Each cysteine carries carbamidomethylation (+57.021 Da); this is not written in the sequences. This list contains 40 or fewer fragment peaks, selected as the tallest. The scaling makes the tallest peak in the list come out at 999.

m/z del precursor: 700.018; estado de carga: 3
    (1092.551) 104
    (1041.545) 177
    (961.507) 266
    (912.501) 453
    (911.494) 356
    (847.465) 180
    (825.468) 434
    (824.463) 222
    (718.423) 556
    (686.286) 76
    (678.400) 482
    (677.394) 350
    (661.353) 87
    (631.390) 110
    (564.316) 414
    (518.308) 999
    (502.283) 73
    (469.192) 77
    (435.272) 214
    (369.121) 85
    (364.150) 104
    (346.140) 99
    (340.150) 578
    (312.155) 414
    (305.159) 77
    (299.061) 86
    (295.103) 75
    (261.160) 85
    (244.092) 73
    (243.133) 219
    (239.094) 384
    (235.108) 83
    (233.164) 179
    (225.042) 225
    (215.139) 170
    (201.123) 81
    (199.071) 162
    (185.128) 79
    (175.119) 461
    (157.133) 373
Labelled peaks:
  175.119 y(1)
  518.308 y(4)
  631.390 y(5)
  718.423 y(6)
  847.465 y(7)
  961.507 y(8)
  1092.551 y(9)
  185.128 b(2)
  661.353 b(6)
  305.159 y(2)-NH3
  157.133 a(2)
  346.140 internal-MDV
  364.150 internal-FDT
Top hit: AIFDTLMDVMNESLPVFR - 99%
Mods: none
Formula: C94H148N22O28S2
Calculated mass: 2097.0275 Da
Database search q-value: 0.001
Source protein: Oligoendopeptidase F (COPRO5265_0395, B5Y7L4)
Protein positions: 257-274
Protein's organism: Coprothermobacter proteolyticus
Order not fixed by the main ion series: A1-I2, F3-L6, M7-V9, P15-F17

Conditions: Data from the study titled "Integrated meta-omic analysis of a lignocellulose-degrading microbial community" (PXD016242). The sample: organism: SEM1b microbial consortium (Ruminiclostridium thermocellum, Coprothermobacter proteolyticus, Methanothermobacter thermautotrophicus and others); material: cells from culture; medium: spruce cellulose medium; time: 13 h. The proteins had been digested by trypsin. Instrument and fragmentation method: Q Exactive, HCD.